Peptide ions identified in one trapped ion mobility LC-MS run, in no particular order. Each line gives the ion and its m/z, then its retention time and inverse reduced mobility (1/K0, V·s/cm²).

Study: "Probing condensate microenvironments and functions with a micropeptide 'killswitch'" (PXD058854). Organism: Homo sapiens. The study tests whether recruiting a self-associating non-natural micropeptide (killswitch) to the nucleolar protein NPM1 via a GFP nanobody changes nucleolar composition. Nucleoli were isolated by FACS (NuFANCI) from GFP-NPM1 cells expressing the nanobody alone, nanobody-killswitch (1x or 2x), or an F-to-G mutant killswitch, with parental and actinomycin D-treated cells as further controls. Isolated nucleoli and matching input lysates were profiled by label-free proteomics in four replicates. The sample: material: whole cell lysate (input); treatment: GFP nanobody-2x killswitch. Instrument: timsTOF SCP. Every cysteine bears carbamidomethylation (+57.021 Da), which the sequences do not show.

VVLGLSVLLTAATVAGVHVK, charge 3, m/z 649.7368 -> 1/K0 0.990, RT 63.0 min
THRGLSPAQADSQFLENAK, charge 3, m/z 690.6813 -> 1/K0 0.898, RT 26.2 min
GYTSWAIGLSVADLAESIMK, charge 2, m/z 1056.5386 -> 1/K0 1.377, RT 64.0 min
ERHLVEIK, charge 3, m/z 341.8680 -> 1/K0 0.702, RT 14.9 min
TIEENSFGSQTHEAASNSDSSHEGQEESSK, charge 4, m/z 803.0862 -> 1/K0 1.010, RT 16.2 min
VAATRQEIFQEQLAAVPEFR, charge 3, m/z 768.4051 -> 1/K0 0.901, RT 43.6 min
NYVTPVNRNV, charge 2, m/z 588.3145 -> 1/K0 0.905, RT 21.4 min
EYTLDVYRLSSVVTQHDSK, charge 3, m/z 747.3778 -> 1/K0 0.996, RT 42.1 min
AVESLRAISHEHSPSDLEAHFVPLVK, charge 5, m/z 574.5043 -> 1/K0 0.907, RT 39.0 min
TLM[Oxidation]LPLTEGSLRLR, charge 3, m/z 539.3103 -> 1/K0 0.831, RT 38.1 min
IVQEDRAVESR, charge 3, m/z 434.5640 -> 1/K0 0.742, RT 12.4 min
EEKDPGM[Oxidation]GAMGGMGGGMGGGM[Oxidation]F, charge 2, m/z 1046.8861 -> 1/K0 1.180, RT 33.5 min
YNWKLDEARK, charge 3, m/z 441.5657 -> 1/K0 0.723, RT 19.5 min
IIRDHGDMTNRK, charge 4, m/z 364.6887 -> 1/K0 0.689, RT 10.9 min
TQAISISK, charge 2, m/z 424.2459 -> 1/K0 0.764, RT 17.1 min
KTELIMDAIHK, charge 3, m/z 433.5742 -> 1/K0 0.731, RT 26.2 min
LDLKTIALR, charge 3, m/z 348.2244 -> 1/K0 0.679, RT 30.4 min
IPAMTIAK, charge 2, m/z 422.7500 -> 1/K0 0.765, RT 26.3 min
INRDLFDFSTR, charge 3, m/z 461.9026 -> 1/K0 0.793, RT 36.9 min
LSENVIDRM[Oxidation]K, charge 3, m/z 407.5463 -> 1/K0 0.714, RT 16.5 min
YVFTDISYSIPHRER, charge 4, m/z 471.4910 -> 1/K0 0.778, RT 36.0 min
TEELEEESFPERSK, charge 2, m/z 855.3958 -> 1/K0 1.103, RT 22.0 min
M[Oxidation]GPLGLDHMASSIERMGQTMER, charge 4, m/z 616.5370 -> 1/K0 0.914, RT 45.3 min
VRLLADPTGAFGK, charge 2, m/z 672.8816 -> 1/K0 0.988, RT 35.4 min
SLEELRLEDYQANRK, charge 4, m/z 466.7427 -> 1/K0 0.789, RT 28.3 min
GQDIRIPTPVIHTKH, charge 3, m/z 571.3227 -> 1/K0 0.866, RT 27.3 min
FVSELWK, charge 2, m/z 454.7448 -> 1/K0 0.757, RT 35.2 min
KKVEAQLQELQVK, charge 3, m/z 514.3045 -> 1/K0 0.794, RT 22.4 min
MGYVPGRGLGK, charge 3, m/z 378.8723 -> 1/K0 0.719, RT 20.8 min
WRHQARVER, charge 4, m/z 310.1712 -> 1/K0 0.651, RT 10.8 min
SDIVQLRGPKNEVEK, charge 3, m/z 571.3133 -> 1/K0 0.861, RT 20.5 min
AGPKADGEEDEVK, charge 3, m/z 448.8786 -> 1/K0 0.726, RT 11.5 min
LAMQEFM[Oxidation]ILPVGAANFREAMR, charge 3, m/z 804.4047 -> 1/K0 1.088, RT 53.1 min
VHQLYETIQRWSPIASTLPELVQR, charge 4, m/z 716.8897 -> 1/K0 0.981, RT 52.5 min
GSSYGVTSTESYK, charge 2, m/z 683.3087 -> 1/K0 0.975, RT 17.8 min
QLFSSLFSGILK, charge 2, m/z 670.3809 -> 1/K0 0.986, RT 60.2 min
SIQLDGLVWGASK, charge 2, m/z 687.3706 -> 1/K0 0.981, RT 46.1 min
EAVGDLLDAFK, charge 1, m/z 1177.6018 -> 1/K0 1.429, RT 49.1 min
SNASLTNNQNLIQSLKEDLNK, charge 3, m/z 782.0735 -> 1/K0 0.995, RT 44.3 min
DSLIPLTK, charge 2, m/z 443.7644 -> 1/K0 0.756, RT 32.5 min
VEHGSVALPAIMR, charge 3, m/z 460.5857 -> 1/K0 0.781, RT 34.6 min
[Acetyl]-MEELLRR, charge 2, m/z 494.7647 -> 1/K0 0.832, RT 38.9 min
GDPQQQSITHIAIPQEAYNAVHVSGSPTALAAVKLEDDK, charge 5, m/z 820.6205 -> 1/K0 1.103, RT 45.5 min
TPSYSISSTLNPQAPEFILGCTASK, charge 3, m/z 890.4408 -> 1/K0 1.110, RT 50.3 min
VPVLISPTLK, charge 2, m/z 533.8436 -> 1/K0 0.881, RT 39.8 min
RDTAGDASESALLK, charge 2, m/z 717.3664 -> 1/K0 1.019, RT 21.5 min
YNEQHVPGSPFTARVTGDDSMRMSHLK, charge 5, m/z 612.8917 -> 1/K0 0.918, RT 29.9 min
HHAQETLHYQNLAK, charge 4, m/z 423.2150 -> 1/K0 0.776, RT 15.4 min
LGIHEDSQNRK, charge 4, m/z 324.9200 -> 1/K0 0.687, RT 11.3 min
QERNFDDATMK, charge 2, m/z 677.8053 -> 1/K0 0.944, RT 14.8 min
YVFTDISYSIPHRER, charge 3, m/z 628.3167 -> 1/K0 0.873, RT 36.0 min
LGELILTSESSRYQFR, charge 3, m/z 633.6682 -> 1/K0 0.914, RT 39.8 min
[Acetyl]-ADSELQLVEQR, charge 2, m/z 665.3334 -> 1/K0 0.987, RT 38.2 min
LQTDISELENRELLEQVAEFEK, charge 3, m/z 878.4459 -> 1/K0 0.995, RT 51.5 min
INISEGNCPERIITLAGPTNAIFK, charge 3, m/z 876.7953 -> 1/K0 0.993, RT 48.9 min
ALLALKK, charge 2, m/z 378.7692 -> 1/K0 0.747, RT 21.1 min
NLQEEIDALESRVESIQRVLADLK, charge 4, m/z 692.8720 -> 1/K0 0.939, RT 63.3 min
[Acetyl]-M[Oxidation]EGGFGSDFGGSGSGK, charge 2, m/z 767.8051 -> 1/K0 1.066, RT 29.4 min
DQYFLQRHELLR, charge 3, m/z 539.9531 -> 1/K0 0.816, RT 31.3 min
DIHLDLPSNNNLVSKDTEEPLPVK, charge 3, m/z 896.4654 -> 1/K0 1.007, RT 42.2 min
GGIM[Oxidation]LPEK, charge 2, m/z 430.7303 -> 1/K0 0.758, RT 23.6 min
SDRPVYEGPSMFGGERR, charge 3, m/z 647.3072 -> 1/K0 0.938, RT 26.8 min
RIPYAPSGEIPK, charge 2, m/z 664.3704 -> 1/K0 1.003, RT 26.6 min
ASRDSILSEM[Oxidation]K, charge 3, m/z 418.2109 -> 1/K0 0.727, RT 24.7 min
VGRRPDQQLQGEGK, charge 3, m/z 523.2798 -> 1/K0 0.776, RT 11.6 min
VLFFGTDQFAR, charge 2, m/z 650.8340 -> 1/K0 0.961, RT 46.1 min
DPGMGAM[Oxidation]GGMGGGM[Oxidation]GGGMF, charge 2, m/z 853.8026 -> 1/K0 1.054, RT 50.1 min
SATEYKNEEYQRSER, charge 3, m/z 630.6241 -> 1/K0 0.907, RT 11.6 min
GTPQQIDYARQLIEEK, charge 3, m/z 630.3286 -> 1/K0 0.912, RT 36.9 min
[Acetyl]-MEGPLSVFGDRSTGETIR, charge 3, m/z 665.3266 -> 1/K0 0.938, RT 49.8 min